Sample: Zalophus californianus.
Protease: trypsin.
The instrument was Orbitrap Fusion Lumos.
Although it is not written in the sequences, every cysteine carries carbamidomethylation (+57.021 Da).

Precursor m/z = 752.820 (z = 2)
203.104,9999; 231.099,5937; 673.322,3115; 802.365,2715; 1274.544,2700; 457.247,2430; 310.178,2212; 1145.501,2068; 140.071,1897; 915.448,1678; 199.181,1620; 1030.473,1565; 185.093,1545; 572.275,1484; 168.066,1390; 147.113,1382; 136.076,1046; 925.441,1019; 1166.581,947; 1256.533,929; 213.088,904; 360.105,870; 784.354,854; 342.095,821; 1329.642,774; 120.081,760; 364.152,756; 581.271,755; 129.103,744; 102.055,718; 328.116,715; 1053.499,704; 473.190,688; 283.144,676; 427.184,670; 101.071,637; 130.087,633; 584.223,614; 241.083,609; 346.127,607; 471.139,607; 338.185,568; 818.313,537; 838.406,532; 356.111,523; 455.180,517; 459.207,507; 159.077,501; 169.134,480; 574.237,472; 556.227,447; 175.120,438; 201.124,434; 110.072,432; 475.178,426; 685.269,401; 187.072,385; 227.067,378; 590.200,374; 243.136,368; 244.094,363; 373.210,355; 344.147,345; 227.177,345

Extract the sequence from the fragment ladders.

The precursor ion at m/z 752.820 carries charge 2+, so its neutral mass is 1503.625 Da.

y series read C-terminus first; origin at water plus a proton (19.018):
y1 147.113: +128.095 = K
y2 310.178: +163.065 = Y
y3 457.247: +147.069 = F
y4 572.275: +115.028 = D
y5 673.322: +101.047 = T
y6 802.365: +129.043 = E
y7 915.448: +113.083 = L/I
y8 1030.473: +115.025 = D
y9 1145.501: +115.028 = D
y10 1274.544: +129.043 = E
How far from the last y ion to MH+? 230.09 = a gap that could be E + T

b ladder, starting at 1.007 for a proton, read from the N-terminus:
b2 231.099: +230.092 = a gap that could be E + T, or M + V
b? 590.200: +359.101 = a gap that this step does not resolve

Partial sequence: <gap 230.092>EDDLETDFYK. Leu and Ile weigh the same, so both are written L.

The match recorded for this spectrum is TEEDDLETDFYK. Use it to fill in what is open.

TE accounts for the 230.092 gap (calc. 230.090).
Total: 1503.625 Da calculated, 1503.625 Da from the precursor.

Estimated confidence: firm, 99%
Peak labels: 102.055 imm. E | 120.081 imm. F | 129.103 y1-H2O | 130.087 y1-NH3 | 136.076 imm. Y | 147.113 y1 | 203.104 a2 | 213.088 b2-H2O | 231.099 b2 | 243.136 int(LE) | 310.178 y2 | 328.116 int(ETD-H2O) | 342.095 int(EDD-H2O) | 344.147 int(DDL) | 346.127 int(ETD) | 360.105 int(EDD) | 364.152 int(TDF) | 457.247 y3 | 459.207 int(DLET) | 473.190 int(EDDL) | 572.275 y4 | 590.200 b5 | 673.322 y5 | 685.269 b6-H2O | 784.354 y6-H2O | 802.365 y6 | 915.448 y7 | 1030.473 y8 | 1145.501 y9 | 1256.533 y10-H2O | 1274.544 y10
Probable co-eluting peptide: LIDQYGTHYLQSGSLGGEYR (3+), giving 175.120 y1 | 227.177 b2 | 338.185 y2 | 581.271 y5 | 838.406 y8 | 925.441 y9 | 1053.499 y10 | 1166.581 y11 | 1329.642 y12